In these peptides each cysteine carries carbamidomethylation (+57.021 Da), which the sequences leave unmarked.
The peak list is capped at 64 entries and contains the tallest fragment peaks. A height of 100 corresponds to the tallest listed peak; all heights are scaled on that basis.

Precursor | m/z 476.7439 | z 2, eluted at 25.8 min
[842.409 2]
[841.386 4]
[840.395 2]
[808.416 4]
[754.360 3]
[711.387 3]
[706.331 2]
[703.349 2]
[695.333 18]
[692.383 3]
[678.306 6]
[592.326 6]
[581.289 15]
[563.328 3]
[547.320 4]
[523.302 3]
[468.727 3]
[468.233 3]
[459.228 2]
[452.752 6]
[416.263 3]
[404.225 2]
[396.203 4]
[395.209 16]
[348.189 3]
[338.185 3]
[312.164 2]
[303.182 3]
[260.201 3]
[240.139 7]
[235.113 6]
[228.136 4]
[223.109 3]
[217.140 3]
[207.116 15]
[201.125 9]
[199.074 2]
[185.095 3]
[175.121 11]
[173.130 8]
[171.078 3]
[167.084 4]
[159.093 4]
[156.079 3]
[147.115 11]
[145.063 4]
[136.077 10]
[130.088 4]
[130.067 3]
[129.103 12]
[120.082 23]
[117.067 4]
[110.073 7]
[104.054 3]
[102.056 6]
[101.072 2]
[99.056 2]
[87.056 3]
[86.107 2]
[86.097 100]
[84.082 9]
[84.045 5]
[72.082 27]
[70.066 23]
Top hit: GSLNWGYR - very high, 99%
Monoisotopic mass: 951.4563 Da
Explained intensity: 48%
Backbone bonds with an ion: 6 of 7
Protein match: Thioredoxin reductase 1, cytoplasmic (TXNRD1, Q16881)
Protein positions: 260-267
Organism: Homo sapiens
Neutral mass: 951.473 Da
Specificity: one end was not made by the enzyme
Order not fixed by the main ion series: G1-S2
Peak annotations: {"imm. L/I": 86.097, "imm. N": 87.056, "a2": 117.067, "imm. Y": 136.077, "b2": 145.063, "imm. W": 159.093, "internal SL-CO": 173.130, "y1": 175.121, "internal SL": 201.125, "internal LN": 228.136, "b3-H2O": 240.139, "y2": 338.185, "y3": 395.209, "y6-NH3^2": 396.203, "y4": 581.289, "y5-NH3": 678.306, "y5": 695.333, "y6": 808.416}

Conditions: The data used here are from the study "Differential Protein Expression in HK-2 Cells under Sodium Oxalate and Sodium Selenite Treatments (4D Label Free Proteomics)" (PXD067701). The sample was sourced from Homo sapiens. Experimental condition: strain: HK-2; material: cells. Digest: trypsin. Which instrument and fragmentation? Q Exactive and HCD.